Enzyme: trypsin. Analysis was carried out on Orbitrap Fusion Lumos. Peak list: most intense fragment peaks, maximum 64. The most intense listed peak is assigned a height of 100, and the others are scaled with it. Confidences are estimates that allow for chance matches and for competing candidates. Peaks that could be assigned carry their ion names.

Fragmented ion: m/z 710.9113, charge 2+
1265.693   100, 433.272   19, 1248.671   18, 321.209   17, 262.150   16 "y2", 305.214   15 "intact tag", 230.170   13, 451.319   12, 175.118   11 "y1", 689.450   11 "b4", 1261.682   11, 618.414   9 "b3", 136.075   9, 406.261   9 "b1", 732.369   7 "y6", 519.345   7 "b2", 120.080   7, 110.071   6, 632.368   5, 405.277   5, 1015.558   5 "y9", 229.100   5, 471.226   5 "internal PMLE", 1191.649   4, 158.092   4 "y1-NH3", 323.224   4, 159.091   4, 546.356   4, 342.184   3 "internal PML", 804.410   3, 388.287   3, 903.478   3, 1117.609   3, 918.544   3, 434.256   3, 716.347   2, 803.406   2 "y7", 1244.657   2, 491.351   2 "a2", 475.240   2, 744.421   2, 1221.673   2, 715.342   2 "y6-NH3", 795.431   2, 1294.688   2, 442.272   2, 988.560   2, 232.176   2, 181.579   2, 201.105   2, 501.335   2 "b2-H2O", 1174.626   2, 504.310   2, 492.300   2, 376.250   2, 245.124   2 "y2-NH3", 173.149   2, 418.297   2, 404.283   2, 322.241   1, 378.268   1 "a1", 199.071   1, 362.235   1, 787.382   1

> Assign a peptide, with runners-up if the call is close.
[TMTpro]-TIVAPMLESR
Confidence: 0.99

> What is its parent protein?
Procollagen galactosyltransferase 2 (Colgalt2, Q6NVG7), residues 186 to 195.

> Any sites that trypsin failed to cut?
No site was missed.

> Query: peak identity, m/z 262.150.
The signal at m/z 262.150 is annotated y2: the last 2 residues (SR), charge 1+.